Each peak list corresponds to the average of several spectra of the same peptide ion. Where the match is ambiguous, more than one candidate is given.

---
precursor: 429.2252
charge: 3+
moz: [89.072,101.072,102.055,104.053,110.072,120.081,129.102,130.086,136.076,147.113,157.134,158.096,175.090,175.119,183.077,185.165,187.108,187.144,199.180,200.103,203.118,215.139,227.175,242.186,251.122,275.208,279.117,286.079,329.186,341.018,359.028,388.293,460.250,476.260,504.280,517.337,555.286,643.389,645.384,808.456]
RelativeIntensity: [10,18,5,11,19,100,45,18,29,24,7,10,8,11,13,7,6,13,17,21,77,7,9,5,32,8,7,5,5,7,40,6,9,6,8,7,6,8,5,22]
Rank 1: FMAQYQELKK (confidence 99%)
Molecular formula: C59H92N14O16S
Calculated monoisotopic mass: 1284.6536 Da
Cleavages seen: 6 of 9
Organism: Escherichia coli
Fragment ions: 101.072 imm Q, 102.055 imm E, 104.053 imm M, 120.081 imm F, 129.102 y1-H2O, 130.086 y1-NH3, 136.076 imm Y, 147.113 y1, 200.103 int(AQ), 242.186 int(LK), 251.122 a2, 275.208 y2, 279.117 b2, 388.293 y3, 460.250 y7-NH3^2+, 504.280 y8^2+, 517.337 y4, 808.456 y6

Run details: The sample derives from Escherichia coli. Peptide fragmentation: HCD.